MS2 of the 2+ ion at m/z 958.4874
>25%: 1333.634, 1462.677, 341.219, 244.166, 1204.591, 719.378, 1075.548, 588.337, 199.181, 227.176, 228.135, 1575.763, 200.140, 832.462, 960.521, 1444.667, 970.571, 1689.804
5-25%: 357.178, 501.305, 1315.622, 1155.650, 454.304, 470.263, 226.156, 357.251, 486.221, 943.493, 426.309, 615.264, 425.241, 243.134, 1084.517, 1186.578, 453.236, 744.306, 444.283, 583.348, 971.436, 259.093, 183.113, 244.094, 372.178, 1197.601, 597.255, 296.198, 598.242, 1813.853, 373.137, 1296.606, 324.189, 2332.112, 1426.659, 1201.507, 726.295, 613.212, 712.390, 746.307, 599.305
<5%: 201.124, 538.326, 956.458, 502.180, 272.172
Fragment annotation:
y2 +PK: 244.17
y3 +L: 357.25
y4 +S: 444.28
y5 +G: 501.31
y6 +S: 588.34
y7 +M: 719.38
y8 +I: 832.46
y9 +Q: 960.52
y10 +D: 1075.55
y11 +E: 1204.59
y12 +E: 1333.63
y13 +E: 1462.68
y14 +L: 1575.76
y15 +N: 1689.80
b2 +LL: 227.18
b3 +N: 341.22
b4 +L: 454.30
b5 +E: 583.35
b6 +E: 712.39
b8 +ED: 956.46
b9 +Q: 1084.52
b10 +I: 1197.60
y2-H2O: 226.16
y9-NH3: 943.49
y11-H2O: 1186.58
y12-H2O: 1315.62
y13-H2O: 1444.67
b3-NH3: 324.19
a2: 199.18
a4: 426.31
internal SL-H2O: 183.11
internal LN-CO: 200.14
internal SL: 201.12
internal LN: 228.14
internal LE: 243.13
internal DQ: 244.09
internal EE: 259.09
internal NLE: 357.18
internal LEE: 372.18
internal EDQ: 373.14
internal LNLE: 470.26
internal NLEE: 486.22
internal EEDQ: 502.18
Proposed peptide: LLNLEEEDQIMSGSLPK - 50%; else LLNLEEEDQIMSGSIPK - 50%
The sequence fits with Ile and with Leu.
Precursor neutral mass: 1914.960 Da

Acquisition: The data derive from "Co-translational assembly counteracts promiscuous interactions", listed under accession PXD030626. Derived from Saccharomyces cerevisiae. Conditions of this sample: material: affinity pull-down eluate. Protein digestion was performed with trypsin. The instrument used was Orbitrap Fusion Lumos. The software merged each recognised isotope cluster into one peak at charge 1.